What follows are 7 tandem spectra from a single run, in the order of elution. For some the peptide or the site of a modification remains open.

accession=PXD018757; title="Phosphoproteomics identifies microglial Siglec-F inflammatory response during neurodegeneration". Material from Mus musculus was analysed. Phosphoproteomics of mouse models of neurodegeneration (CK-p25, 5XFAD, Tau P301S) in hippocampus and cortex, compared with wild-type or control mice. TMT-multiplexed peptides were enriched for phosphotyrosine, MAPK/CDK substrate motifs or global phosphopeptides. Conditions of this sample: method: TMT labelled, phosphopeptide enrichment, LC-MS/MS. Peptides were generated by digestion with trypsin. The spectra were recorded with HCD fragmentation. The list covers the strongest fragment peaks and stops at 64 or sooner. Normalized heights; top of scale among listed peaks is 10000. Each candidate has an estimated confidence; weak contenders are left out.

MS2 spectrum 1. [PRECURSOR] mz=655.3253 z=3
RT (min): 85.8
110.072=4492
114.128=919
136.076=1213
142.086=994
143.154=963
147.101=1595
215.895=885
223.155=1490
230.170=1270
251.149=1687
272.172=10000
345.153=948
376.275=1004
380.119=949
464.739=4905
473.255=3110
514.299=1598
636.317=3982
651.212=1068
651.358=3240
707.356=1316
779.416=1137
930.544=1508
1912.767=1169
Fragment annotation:
y2 272.17
y4 514.30
y5 651.36
y6 779.42
b3 473.26
b4 636.32
b5 707.36
int(HL-CO) 223.16
int(HL) 251.15
H immonium 110.07
Y immonium 136.08
intact tag 230.17
Hits:
1) (tmt)-DGAYATS(ph)PLQHLEPR, probability 80%
2) (tmt)-DGAYAT(ph)SPLQHLEPR, probability 10%
The doubt is over which residue is modified.
Species: Mus musculus

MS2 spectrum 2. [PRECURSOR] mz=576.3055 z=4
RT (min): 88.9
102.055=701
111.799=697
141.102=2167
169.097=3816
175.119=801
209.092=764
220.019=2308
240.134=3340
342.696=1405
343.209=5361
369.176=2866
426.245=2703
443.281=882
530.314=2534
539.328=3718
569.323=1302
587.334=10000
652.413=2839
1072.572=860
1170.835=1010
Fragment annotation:
y1 175.12
y3 343.21
b3 443.28
b4 530.31
b5 587.33
y4-H3PO4 426.25
y5-H3PO4 539.33
y6-H3PO4 652.41
b5-H2O 569.32
int(PA-CO) 141.10
int(PA) 169.10
int(APA) 240.13
int(PAAE) 369.18
E immonium 102.06
Hits:
1) (tmt)-AAASGPASASAPAAEILLT(ph)PAR, probability 90%
Chemical formula: C94[13C]4H166N26[15N]O34P
Intensity explained: 86%
Species: Mus musculus

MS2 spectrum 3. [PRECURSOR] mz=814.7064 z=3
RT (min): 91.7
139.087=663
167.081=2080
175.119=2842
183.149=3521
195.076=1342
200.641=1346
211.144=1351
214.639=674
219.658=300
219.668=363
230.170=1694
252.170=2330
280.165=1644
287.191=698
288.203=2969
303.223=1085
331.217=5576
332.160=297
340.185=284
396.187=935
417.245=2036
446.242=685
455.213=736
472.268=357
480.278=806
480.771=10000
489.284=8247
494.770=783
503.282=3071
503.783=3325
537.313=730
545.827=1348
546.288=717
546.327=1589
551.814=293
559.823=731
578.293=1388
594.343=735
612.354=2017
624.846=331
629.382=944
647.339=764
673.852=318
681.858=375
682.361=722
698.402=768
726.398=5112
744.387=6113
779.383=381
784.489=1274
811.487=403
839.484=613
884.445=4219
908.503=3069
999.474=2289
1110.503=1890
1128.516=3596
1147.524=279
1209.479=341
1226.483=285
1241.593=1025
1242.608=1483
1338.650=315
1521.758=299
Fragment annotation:
y1 175.12
y2 288.20
y3 417.25
y4 546.29
y5 647.34
y6 744.39
y10 1226.48
b1 331.22
b4 612.35
b5 726.40
b6 839.48
y8-H3PO4 884.45
y9-H3PO4 999.47
y10-H3PO4 1128.52
y11-H3PO4 1241.59
y12-H3PO4 1338.65
b4-H2O 594.34
b7-H3PO4 908.50
a1 303.22
a5 698.40
a6 811.49
int(PI-CO) 183.15
int(PI) 211.14
int(PIE) 340.19
int(PPSN) 396.19
int(PIED) 455.21
intact tag 230.17
y11-H3PO4+i 1242.61
Hits:
1) (tmt)-TPPSNLS(ph)PIEDAS(ph)PTEELR, probability 99%
Chemical formula: C95[13C]4H163N24[15N]O42P2
Intensity explained: 52%

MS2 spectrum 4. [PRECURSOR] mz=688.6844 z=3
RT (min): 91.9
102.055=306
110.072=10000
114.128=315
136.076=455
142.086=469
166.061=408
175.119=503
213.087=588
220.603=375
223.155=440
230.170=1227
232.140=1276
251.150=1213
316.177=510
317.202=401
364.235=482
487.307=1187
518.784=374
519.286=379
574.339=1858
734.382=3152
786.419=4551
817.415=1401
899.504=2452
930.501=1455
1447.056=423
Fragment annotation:
y1 175.12
y2 232.14
y6 734.38
b1 317.20
b3 487.31
b4 574.34
b6 786.42
b7 899.50
b8²⁺ 518.78
y7-H3PO4 817.42
y8-H3PO4 930.50
int(PD) 213.09
int(LH-CO) 223.16
int(LH) 251.15
int(LHI) 364.24
E immonium 102.06
H immonium 110.07
Y immonium 136.08
intact tag 230.17
b8²⁺+i 519.29
Hits:
1) (tmt)-SAVSPDLHIT(ph)PIYEGR, probability 99%
Chemical formula: C86[13C]4H144N22[15N]O30P
Intensity explained: 93%
Species: Mus musculus

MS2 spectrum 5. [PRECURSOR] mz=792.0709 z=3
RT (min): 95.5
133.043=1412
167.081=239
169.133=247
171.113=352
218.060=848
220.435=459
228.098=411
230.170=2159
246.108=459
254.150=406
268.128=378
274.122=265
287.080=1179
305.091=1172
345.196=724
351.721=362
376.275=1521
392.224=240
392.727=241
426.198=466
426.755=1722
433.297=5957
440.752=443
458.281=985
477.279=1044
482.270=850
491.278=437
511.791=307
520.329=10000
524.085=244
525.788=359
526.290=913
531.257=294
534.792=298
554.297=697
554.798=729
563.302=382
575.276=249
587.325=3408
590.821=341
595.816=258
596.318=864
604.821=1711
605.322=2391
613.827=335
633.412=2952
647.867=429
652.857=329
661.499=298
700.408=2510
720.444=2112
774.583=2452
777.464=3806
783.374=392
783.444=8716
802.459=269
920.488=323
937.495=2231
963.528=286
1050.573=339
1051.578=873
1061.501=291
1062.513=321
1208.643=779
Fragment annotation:
y1 376.28
y2 433.30
y3 520.33
y4 633.41
y5 720.44
y6 777.46
y7 937.50
y8 1050.57
y8²⁺ 525.79
y10 1208.64
y10²⁺ 604.82
b1 345.20
b2 458.28
b3 587.33
b4 700.41
y5-H2O²⁺ 351.72
y10-H2O²⁺ 595.82
y10-NH3²⁺ 596.32
b5-H3PO4 783.44
b7-H2O 1061.50
int(C(cam)G) 218.06
int(TSG-H2O) 228.10
int(TSG) 246.11
int(LC(cam)) 274.12
int(C(cam)GS-H2O) 287.08
int(C(cam)GS) 305.09
C(cam) immonium 133.04
intact tag 230.17
y10²⁺+i 605.32
b7-H2O+i 1062.51
Hits:
1) (tmt)-DLELT(ph)PTSGTLC(cam)GSLSGK(tmt), probability 99%
Chemical formula: C92[13C]8H171N22[15N]2O37PS
Intensity explained: 77%
Species: Mus musculus

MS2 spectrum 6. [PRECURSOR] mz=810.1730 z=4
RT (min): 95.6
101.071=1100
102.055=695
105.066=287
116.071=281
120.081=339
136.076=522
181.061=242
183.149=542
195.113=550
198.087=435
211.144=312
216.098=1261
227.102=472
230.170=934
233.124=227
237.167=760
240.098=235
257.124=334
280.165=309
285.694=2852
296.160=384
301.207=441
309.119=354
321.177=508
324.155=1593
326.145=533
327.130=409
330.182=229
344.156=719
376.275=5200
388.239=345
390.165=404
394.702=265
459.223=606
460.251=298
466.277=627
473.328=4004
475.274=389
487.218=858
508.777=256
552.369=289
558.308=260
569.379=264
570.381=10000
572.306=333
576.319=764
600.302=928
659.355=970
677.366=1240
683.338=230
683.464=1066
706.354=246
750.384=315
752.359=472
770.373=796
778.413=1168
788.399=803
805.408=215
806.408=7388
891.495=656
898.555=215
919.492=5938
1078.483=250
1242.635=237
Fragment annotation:
y1 376.28
y2 473.33
y2²⁺ 237.17
y3 570.38
y3²⁺ 285.69
y4 683.46
y6 898.56
b1 301.21
b2 388.24
b3 475.27
b4 576.32
b5 677.37
b6 806.41
b7 919.49
b10 1242.64
y3-H2O 552.37
b4-H2O 558.31
b5-H2O 659.36
b6-H2O 788.40
a6 778.41
a7 891.50
int(LP-CO) 183.15
int(PP) 195.11
int(SQ-H2O) 198.09
int(LP) 211.14
int(SQ) 216.10
int(PE) 227.10
int(QQ) 257.12
int(PPE) 324.16
int(SQQ-H2O) 326.15
int(SQQ) 344.16
int(PEY) 390.17
int(PPEY) 487.22
int(PPEYL) 600.30
Q immonium 101.07
E immonium 102.06
Y immonium 136.08
intact tag 230.17
Hits:
1) (tmt)-ASSTTELPPEYLTS(ph)PLSQQSQLPPK(tmt), probability 60%
2) (tmt)-ASSTTELPPEYLTSPLS(ph)QQSQLPPK(tmt), probability 15%
3) (tmt)-ASSTTELPPEYLT(ph)SPLSQQSQLPPK(tmt), probability 10%
4) (tmt)-ASSTTELPPEY(ph)LTSPLSQQSQLPPK(tmt), probability 10%
The doubt is over which residue is modified.
Species: Mus musculus

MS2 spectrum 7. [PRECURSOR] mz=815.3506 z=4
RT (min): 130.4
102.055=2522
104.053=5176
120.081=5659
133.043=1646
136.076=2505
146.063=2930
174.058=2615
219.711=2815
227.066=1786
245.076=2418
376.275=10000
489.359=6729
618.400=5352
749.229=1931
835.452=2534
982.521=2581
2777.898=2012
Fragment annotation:
y1 376.28
y2 489.36
y3 618.40
y5 835.45
y6 982.52
b1 174.06
a1 146.06
int(ED-H2O) 227.07
int(ED) 245.08
E immonium 102.06
M immonium 104.05
F immonium 120.08
C(cam) immonium 133.04
Y immonium 136.08
Hits:
1) (ac)-MEDSMDMDMS(ph)PLRPQNYLFGC(cam)ELK(tmt), probability 65%
2) (ac)-MEDS(ph)MDMDMSPLRPQNYLFGC(cam)ELK(tmt), probability 20%
The doubt is over which residue is modified.
Species: Mus musculus